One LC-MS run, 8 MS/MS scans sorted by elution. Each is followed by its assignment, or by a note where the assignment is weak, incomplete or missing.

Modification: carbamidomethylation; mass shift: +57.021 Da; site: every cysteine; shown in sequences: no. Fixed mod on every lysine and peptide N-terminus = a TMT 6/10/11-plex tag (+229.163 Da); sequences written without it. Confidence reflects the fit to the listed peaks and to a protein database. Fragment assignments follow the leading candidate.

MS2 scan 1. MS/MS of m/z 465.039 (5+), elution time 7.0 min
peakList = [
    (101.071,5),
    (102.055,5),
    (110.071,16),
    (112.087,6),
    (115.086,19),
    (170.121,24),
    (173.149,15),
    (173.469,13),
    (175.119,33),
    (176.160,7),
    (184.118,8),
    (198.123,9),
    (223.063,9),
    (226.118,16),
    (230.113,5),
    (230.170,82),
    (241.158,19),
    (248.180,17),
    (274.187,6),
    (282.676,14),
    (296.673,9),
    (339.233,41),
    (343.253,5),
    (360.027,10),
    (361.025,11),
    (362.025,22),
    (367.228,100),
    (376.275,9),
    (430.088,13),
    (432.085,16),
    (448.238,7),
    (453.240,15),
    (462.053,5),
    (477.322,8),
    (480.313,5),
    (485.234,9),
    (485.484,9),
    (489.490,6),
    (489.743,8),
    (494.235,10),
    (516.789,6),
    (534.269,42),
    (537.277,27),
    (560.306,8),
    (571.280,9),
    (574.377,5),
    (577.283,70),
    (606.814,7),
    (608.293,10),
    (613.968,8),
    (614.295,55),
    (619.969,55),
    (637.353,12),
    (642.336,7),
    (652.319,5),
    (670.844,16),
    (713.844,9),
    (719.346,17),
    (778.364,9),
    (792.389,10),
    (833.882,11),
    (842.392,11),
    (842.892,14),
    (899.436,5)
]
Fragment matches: 175.119 y_1; 494.235 y_4; 719.346 y_6; 537.277 y_9++; 453.240 y_12+++; 534.269 y_15+++; 577.283 y_16+++; 619.969 y_17+++; 652.319 y_18+++; 367.228 b_1; 184.118 b_1++; 296.673 b_3++; 606.814 y_10-NH3++; 642.336 y_11-NH3++; 670.844 y_12-NH3++; 792.389 y_15-NH3++; 339.233 a_1; 198.123 internal PQ-CO; 226.118 internal PQ; 101.071 imm(Q); 102.055 imm(E); 110.071 imm(H); 112.087 imm(R-NH3); 230.170 cleaved tag
Peptide candidates: {"HPQEGGEGARPTRPQGFDR": 0.90}

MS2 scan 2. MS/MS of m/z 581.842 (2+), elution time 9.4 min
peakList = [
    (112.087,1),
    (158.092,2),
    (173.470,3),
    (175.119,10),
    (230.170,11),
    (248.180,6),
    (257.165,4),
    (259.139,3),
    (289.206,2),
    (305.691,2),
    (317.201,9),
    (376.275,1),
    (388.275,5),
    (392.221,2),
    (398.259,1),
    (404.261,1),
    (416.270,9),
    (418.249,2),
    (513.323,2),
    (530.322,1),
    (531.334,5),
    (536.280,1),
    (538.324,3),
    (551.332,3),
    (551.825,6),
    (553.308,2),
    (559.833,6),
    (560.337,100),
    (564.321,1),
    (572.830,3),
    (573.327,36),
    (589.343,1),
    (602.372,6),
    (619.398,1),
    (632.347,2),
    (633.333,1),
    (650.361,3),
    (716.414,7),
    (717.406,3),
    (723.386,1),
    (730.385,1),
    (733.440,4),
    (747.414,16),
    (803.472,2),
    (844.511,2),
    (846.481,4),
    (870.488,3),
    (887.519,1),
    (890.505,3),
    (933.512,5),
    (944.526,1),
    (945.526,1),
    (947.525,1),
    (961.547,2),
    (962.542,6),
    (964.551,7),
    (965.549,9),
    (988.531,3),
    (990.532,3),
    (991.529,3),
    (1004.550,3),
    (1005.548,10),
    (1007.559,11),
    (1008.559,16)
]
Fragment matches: 175.119 y_1; 553.308 y_5; 650.361 y_6; 747.414 y_7; 846.481 y_8; 317.201 b_1; 416.270 b_2; 513.323 b_3; 158.092 y_1-NH3; 536.280 y_5-NH3; 632.347 y_6-H2O; 633.333 y_6-NH3; 730.385 y_7-NH3; 398.259 b_2-H2O; 289.206 a_1; 388.275 a_2; 572.830 precursor-H2O++; 573.327 precursor-NH3++; 112.087 imm(R-NH3); 230.170 cleaved tag
Peptide candidates: {"SVPPPPPSR": 0.90}

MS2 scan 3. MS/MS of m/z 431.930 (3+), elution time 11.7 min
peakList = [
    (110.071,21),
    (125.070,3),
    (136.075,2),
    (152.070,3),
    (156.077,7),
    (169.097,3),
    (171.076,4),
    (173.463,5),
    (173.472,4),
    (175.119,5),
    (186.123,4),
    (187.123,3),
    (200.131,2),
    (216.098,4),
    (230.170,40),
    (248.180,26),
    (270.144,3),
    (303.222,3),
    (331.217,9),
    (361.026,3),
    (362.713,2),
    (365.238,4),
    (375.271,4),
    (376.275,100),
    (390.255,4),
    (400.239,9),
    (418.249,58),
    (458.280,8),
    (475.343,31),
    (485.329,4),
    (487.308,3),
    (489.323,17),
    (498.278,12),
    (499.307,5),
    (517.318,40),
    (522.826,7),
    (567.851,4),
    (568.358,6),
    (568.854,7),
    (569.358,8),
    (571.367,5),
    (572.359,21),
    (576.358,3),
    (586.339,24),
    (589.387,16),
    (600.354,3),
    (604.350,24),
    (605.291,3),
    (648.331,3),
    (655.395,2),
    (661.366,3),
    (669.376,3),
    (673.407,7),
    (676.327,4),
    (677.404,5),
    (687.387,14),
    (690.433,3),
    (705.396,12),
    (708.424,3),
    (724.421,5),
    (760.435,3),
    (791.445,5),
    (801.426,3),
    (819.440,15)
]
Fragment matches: 376.275 y_1; 475.343 y_2; 589.387 y_3; 690.433 y_4; 331.217 b_1; 418.249 b_2; 517.318 b_3; 604.350 b_4; 705.396 b_5; 819.440 b_6; 572.359 y_3-NH3; 673.407 y_4-NH3; 760.435 y_5-NH3; 400.239 b_2-H2O; 499.307 b_3-H2O; 586.339 b_4-H2O; 687.387 b_5-H2O; 801.426 b_6-H2O; 303.222 a_1; 390.255 a_2; 489.323 a_3; 576.358 a_4; 677.404 a_5; 791.445 a_6; 216.098 internal TN; 230.170 cleaved tag
Peptide candidates: {"TSVSTNVK": 0.99}

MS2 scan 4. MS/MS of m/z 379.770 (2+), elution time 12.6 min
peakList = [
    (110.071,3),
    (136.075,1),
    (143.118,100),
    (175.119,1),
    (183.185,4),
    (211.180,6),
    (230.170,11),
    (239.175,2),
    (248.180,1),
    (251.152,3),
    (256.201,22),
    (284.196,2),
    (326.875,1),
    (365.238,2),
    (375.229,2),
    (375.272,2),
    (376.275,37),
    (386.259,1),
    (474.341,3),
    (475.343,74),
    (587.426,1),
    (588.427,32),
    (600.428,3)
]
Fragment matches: no ion series assigned
Peptide candidates: no reliable match

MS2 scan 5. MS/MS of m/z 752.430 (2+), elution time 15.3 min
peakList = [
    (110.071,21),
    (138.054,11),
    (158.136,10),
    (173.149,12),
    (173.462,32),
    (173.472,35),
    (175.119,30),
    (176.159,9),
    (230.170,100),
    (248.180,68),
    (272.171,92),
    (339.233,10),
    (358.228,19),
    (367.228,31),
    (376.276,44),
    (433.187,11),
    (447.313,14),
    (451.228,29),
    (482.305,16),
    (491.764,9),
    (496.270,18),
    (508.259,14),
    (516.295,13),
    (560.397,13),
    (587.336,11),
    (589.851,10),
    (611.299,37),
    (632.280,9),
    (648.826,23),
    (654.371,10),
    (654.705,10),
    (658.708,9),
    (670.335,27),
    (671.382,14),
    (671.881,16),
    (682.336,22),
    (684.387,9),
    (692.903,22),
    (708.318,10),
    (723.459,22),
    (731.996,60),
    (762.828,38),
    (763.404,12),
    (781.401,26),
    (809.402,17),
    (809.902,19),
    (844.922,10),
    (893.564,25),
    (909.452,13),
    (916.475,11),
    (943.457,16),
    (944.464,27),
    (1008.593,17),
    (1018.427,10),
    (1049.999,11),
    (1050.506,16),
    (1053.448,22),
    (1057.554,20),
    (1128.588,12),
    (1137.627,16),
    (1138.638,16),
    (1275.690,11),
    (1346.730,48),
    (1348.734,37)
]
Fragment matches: no ion series assigned
Peptide candidates: unidentified

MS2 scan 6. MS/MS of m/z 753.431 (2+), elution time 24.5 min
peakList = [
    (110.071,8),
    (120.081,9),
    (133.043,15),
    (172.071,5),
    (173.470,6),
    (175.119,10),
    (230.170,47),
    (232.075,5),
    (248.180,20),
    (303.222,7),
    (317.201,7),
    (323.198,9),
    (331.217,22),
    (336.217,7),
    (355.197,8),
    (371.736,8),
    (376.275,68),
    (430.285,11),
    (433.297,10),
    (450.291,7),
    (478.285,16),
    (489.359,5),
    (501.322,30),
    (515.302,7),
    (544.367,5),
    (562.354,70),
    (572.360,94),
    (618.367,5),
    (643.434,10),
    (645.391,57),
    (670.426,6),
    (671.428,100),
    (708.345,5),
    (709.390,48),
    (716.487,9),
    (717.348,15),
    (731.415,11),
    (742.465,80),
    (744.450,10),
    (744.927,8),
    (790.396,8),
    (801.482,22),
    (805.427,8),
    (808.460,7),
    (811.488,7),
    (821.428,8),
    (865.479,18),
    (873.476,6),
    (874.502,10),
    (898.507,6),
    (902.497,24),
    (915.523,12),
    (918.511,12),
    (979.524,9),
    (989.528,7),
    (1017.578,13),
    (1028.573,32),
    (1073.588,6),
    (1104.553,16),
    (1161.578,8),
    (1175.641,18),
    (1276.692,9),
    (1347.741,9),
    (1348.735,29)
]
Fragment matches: 175.119 y_1; 1028.573 y_9; 1175.641 y_10; 331.217 b_1; 478.285 b_2; 805.427 b_5; 918.511 b_6; 1017.578 b_7; 303.222 a_1; 450.291 a_2; 120.081 imm(F); 230.170 cleaved tag
Peptide candidates: {"TFPETLVVNTR": 0.85}

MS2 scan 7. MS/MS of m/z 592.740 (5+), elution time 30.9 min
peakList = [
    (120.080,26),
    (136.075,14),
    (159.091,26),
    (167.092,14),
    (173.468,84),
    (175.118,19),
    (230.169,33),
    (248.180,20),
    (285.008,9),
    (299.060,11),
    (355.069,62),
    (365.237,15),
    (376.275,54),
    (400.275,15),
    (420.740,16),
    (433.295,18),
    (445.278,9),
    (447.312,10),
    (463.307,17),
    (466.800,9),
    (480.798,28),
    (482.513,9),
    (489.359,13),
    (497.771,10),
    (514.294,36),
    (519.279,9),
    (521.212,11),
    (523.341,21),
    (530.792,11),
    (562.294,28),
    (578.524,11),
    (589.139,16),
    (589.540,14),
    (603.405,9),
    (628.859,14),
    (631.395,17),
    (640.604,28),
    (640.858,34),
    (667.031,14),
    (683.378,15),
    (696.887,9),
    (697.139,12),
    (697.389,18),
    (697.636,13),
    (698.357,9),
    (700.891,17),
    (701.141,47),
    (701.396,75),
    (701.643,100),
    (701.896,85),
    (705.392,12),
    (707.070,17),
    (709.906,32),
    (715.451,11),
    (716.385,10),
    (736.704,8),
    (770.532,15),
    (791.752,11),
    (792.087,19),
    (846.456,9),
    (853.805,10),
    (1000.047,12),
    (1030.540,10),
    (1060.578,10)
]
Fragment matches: no ion series assigned
Peptide candidates: not identified

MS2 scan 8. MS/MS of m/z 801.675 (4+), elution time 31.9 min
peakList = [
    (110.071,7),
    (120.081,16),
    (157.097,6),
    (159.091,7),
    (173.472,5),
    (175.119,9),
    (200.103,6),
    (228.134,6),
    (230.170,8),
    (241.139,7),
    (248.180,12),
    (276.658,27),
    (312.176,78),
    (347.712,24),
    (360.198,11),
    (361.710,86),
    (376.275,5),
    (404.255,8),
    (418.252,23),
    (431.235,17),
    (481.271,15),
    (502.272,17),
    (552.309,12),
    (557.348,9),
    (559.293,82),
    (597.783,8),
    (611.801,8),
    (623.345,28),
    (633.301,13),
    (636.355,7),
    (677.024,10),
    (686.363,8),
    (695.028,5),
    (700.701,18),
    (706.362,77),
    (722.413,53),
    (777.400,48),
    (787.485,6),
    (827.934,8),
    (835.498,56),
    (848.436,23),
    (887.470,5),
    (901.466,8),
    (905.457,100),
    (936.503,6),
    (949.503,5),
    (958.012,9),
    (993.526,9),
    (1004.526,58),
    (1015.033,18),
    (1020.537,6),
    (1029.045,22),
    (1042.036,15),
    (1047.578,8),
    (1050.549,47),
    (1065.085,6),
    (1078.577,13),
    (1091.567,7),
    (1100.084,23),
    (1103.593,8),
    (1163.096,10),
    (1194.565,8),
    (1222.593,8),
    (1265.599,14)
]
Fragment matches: no ion series assigned
Peptide candidates: unknown

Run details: Sample organism: Thermochaetoides thermophila. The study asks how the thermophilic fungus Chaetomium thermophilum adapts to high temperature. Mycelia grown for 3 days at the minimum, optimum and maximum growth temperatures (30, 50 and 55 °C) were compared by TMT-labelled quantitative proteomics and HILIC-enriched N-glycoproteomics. Conditions of this sample: strain: CGMCC 3.17990; material: mycelium; medium: CCM medium; time: 3 days growth; temperature: 30, 50 and 55 °C mixed in one TMT set; fraction: 13. The peptides come from proteins digested with trypsin. These are HCD spectra acquired on Q Exactive Plus.